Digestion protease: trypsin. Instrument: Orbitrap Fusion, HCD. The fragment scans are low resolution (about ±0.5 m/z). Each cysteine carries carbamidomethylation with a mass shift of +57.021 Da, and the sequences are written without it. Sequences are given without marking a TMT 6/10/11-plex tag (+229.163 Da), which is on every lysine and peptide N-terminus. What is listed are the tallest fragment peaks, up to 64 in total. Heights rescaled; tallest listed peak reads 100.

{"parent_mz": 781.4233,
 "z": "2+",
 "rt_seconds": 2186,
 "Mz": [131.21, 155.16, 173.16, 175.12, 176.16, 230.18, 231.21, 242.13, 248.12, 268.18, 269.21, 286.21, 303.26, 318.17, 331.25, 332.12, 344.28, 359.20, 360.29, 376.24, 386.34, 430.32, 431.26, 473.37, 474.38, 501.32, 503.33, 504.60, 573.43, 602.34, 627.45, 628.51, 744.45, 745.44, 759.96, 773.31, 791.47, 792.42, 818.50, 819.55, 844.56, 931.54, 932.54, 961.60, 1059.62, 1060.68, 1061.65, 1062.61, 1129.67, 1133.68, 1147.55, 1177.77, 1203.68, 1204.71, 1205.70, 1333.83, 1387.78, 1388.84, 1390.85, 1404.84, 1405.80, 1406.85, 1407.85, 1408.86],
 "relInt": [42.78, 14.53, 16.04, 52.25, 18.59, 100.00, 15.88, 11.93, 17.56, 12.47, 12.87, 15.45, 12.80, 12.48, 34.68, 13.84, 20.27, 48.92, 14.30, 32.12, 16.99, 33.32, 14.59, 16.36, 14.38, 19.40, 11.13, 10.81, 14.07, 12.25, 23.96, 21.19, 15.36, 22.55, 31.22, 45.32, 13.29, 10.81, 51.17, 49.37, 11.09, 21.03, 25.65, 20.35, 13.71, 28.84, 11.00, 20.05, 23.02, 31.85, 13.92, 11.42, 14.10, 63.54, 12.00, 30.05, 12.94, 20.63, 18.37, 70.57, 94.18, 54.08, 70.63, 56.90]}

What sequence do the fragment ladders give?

From precursor m/z 781.4233 and charge 2+, the neutral mass comes to 1560.832 Da.

In the y series, reading runs from the C-terminus and begins at water plus a proton (19.018):
y1 175.12: +156.10 = R
y2 303.26: +128.14 = Q
y4 503.33: +200.07 = a gap, perhaps A + E, or L/I + S, or T + V
y6 744.45: +241.12 = a gap, perhaps L/I + Q
y(n) 1203.68: +459.23 = a gap, left open
Step from the final y ion to the whole peptide (MH+): 358.16 = E with the terminal +229.16

Series: b; read from: N-terminus; start: a proton (1.007):
b1 359.20: +358.19 = E with the terminal +229.16
b2 430.32: +71.12 = A
b3 501.32: +71.00 = A
b4 602.34: +101.02 = T
b6 818.50: +216.16 = a gap, perhaps D + T, or E + S
b7 931.54: +113.04 = L/I
b8 1059.62: +128.08 = Q
b(n) 1387.78: +328.16 = a gap, left open
Mass difference, last b ion to MH+ minus H2O: 156.05 = R

Partial sequence: EAAT<216.16>LQ<200.07>QR. L is written for L/I.

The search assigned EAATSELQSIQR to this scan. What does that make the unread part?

216.16 Da is SE, whose residues add up to 216.075.
200.07 Da is SI, whose residues add up to 200.116.
Its calculated mass is 1560.831 Da, and the precursor gives 1560.832.

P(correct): 99%
Peak identities: 175.12 -> y1; 286.21 -> y2-NH3; 303.26 -> y2; 331.25 -> a1; 359.20 -> b1; 360.29 -> b1+i; 430.32 -> b2; 473.37 -> a3; 501.32 -> b3; 503.33 -> y4; 602.34 -> b4; 744.45 -> y6; 773.31 -> precursor-NH3^2; 818.50 -> b6; 931.54 -> b7; 1059.62 -> b8; 1129.67 -> b9-NH3; 1203.68 -> y11; 1387.78 -> b11